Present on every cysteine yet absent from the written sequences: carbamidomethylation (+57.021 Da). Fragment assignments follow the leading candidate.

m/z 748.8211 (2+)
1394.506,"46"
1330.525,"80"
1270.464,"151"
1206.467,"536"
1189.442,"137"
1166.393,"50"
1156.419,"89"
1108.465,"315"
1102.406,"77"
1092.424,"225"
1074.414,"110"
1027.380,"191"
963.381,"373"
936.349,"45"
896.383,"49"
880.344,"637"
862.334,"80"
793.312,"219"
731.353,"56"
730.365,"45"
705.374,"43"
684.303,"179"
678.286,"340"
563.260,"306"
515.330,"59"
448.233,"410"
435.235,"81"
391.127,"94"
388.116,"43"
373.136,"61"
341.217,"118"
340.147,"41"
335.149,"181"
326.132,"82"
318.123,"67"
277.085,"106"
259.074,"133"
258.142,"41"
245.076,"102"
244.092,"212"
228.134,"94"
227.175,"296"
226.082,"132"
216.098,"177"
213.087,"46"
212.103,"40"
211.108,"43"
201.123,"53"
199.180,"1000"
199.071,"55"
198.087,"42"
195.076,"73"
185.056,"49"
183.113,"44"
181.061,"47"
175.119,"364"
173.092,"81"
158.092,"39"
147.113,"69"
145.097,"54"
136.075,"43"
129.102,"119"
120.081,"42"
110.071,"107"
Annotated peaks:
175.119	y(1) +R
335.149	y(2) +C
448.233	y(3) +L
563.260	y(4) +D
678.286	y(5) +D
793.312	y(6) +D
880.344	y(7) +S
1027.380	y(8) +M(ox)
1156.419	y(9) +E
1270.464	y(10) +N
227.175	b(2) +LI
341.217	b(3) +N
158.092	y(1)-NH3
318.123	y(2)-NH3
862.334	y(7)-H2O
963.381	y(8)-CH4SO
1092.424	y(9)-CH4SO
1206.467	y(10)-CH4SO
199.180	a(2)
216.098	NE-CO internal
226.082	NE-H2O internal
228.134	IN internal
244.092	NE internal
259.074	EM(ox)-H2O internal
277.085	EM(ox) internal
391.127	NEM(ox) internal
Rank 1: LINEM(ox)SDDDLCR
Confidence: 0.99
Also possible: -
Modifications: oxidation on M5
Elemental formula: C58H97N17O25S2
Mass error: -0.4 ppm
Bond coverage: 10 of 11
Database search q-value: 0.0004
Neutral mass: 1495.628 Da
Residues the ladder does not order: none

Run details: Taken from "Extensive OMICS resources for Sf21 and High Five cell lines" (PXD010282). The study's record names Spodoptera frugiperda and Trichoplusia ni. Sample conditions: strain: Sf21; material: cells; extract: tryptic peptides, high pH reversed-phase prefractionated; method: MaxQuant Andromeda peak list, HCD FTMS. Digestion: trypsin. The software merged each recognised isotope cluster into one peak at charge 1.